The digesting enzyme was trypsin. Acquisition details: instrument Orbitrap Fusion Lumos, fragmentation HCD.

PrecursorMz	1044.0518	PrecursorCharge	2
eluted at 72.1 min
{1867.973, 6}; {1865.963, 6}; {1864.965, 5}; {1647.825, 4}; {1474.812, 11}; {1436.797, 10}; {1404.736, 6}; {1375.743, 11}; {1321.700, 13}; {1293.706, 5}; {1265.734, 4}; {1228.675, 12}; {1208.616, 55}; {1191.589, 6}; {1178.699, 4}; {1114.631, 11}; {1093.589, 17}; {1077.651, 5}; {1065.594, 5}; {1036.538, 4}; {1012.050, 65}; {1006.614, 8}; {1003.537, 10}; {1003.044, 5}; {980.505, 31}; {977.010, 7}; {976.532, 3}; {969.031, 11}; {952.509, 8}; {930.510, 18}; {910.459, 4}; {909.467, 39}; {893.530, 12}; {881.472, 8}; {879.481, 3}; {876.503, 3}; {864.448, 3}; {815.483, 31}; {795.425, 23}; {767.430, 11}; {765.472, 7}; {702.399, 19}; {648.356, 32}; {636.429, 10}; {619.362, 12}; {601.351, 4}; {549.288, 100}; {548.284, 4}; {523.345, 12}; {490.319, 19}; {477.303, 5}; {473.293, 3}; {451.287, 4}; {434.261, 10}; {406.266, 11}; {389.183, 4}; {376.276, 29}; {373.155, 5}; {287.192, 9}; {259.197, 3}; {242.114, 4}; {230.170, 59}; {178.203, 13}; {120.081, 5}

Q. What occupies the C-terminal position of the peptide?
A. K, lysine.

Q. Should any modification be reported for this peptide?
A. Yes (a TMT 6/10/11-plex tag on the N-terminus, oxidation on M11 and a TMT 6/10/11-plex tag on K14).

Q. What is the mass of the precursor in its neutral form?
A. 2086.089 Da. Working: subtract the proton mass 1.00728 from the m/z, then multiply by 2.

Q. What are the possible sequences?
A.
  (tmt)-GFDVFNALDLM(ox)ENK(tmt)	99%

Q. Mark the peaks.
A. b3 at 549.29, parent-CH4SO++ at 1012.05, tag ion at 230.17, b9 at 1208.62, b6 at 909.47, b4 at 648.36, b7 at 980.51, y5-CH4SO at 815.48, y1 at 376.28, b5 at 795.43, y4-CH4SO at 702.40, y2 at 490.32, y6-CH4SO at 930.51, b8 at 1093.59, b10 at 1321.70, y3 at 619.36, y9-CH4SO at 1228.68, y10-CH4SO at 1375.74, a5 at 767.43, y11-CH4SO at 1474.81, a2 at 406.27, y8-CH4SO at 1114.63, b2 at 434.26, b1 at 287.19, a6 at 881.47, a7 at 952.51, b11-CH4SO at 1404.74, b9-NH3 at 1191.59, imm F at 120.08, a10 at 1293.71, a8 at 1065.59, b13-CH4SO at 1647.83, y3-H2O at 601.35, a1 at 259.20, y5 at 879.48, y2-NH3 at 473.29

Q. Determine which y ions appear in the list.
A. y1, y2, y3 and y5.

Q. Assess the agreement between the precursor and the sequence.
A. The error is +3.8 ppm, given a calculated m/z of 1044.0478.

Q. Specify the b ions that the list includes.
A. b1, b2, b3, b4, b5, b6, b7, b8, b9 and b10.